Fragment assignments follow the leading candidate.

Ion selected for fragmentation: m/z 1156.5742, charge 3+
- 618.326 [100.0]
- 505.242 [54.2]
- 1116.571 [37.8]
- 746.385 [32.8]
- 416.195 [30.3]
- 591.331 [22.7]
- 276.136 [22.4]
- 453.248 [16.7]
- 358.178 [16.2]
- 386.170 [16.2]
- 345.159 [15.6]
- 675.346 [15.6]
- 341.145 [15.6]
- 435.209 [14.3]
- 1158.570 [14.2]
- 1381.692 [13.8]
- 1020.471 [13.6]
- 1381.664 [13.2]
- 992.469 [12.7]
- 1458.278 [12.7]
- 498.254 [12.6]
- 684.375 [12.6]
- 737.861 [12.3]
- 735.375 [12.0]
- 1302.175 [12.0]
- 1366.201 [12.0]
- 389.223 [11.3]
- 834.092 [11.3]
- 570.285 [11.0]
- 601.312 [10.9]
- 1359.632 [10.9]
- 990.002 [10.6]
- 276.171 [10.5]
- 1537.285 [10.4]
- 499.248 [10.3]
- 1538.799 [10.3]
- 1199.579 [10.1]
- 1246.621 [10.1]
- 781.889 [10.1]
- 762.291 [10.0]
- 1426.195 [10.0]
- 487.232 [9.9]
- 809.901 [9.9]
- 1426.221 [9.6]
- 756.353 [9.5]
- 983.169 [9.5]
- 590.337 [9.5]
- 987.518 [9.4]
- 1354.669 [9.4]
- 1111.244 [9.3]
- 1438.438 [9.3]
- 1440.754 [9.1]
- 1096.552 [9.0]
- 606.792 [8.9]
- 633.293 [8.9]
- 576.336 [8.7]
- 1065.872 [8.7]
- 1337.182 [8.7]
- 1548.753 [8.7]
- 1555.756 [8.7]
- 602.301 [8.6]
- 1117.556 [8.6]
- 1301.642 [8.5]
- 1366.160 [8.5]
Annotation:
y14 2+: 809.90
b2: 276.14
b5: 505.24
b6: 618.33
b7: 675.35
b8: 746.39
b11: 1116.57
b3-H2O: 345.16
b4-H2O: 416.20
b5-H2O: 487.23
Sequence: FQSAAIGALQEASEAYLVGLFEDTNLC(+71.04)AIH(+15.99)AK
Certainty: long shot, 30%
Precursor neutral mass: 3466.701 Da

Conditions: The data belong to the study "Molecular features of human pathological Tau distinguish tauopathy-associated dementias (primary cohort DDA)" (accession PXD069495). Sample from Homo sapiens. Sample conditions: material: cerebral cortex; clinical group: chronic traumatic encephalopathy; extract: sarkosyl-insoluble fraction. Proteolytic enzyme: trypsin. What were the spectra measured on? timsTOF Pro.